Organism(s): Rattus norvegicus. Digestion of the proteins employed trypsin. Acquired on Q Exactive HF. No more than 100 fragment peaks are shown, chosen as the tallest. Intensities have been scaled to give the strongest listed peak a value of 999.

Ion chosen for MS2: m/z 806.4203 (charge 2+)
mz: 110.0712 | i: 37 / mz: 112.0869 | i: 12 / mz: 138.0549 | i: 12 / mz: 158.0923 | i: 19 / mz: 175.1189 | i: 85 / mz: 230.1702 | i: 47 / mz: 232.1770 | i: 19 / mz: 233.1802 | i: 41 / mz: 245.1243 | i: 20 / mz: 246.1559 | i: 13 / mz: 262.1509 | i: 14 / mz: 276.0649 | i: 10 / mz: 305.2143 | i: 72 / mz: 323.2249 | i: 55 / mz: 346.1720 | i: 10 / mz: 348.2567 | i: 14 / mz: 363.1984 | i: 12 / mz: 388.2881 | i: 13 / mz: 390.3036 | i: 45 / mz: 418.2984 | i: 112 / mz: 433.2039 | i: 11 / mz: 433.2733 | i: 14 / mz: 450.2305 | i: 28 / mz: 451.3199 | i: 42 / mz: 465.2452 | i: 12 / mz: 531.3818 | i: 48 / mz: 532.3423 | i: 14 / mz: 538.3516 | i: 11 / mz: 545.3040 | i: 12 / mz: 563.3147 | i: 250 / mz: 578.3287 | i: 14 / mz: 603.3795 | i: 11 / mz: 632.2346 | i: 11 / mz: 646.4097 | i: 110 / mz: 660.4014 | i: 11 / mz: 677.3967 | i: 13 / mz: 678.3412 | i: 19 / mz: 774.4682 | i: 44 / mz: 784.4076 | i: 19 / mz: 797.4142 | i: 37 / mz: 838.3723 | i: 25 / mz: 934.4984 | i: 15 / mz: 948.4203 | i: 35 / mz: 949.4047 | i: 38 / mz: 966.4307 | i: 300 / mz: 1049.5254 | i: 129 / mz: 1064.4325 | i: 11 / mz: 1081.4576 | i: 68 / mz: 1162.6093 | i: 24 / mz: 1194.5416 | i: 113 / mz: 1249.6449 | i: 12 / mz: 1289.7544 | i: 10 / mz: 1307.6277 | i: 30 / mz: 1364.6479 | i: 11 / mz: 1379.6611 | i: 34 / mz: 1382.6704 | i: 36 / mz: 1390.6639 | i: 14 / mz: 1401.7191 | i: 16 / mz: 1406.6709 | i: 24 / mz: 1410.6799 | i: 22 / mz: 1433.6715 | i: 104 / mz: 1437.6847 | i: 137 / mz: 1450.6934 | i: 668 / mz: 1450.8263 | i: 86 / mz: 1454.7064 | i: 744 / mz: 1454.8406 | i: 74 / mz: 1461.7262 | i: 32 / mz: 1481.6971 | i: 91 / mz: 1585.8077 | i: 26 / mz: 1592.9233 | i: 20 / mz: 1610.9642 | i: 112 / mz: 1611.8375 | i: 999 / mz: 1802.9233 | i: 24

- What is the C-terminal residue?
  R, that is, arginine.

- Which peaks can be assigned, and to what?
  immonium R-17 at 112.0869 | y1-17 at 158.0923 | y1 at 175.1189 | y2-17 at 245.1243 | y2 at 262.1509 | whole tag at 305.2143 | y3-17 at 346.1720 | y3 at 363.1984 | a1 at 390.3036 | b1 at 418.2984 | y4-17 at 433.2039 | y4 at 450.2305 | b2 at 531.3818 | y5-18 at 545.3040 | y5 at 563.3147 | b3 at 646.4097 | y6 at 678.3412 | b4 at 774.4682 | precursor-18^2+ at 797.4142 | y7 at 838.3723 | b5 at 934.4984 | y8-18 at 948.4203 | y8-17 at 949.4047 | y8 at 966.4307 | b6 at 1049.5254 | y9-17 at 1064.4325 | y9 at 1081.4576 | b7 at 1162.6093 | y10 at 1194.5416 | b8 at 1249.6449 | precursor at 1611.8375

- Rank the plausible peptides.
  (tmtpro)-LLDQC(cam)DLSTSR
Estimated probability: 99%

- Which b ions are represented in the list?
  b1, b2, b3, b4, b5, b6, b7 and b8.

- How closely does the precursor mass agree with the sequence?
  Theoretical m/z = 806.4202, thus error = +0.1 ppm.

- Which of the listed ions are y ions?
  y1, y2, y3, y4, y5, y6, y7, y8, y9 and y10.

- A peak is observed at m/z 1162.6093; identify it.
  The m/z 1162.6093 peak is b7, meaning the first 7 residues (LLDQCDL), charge 1+.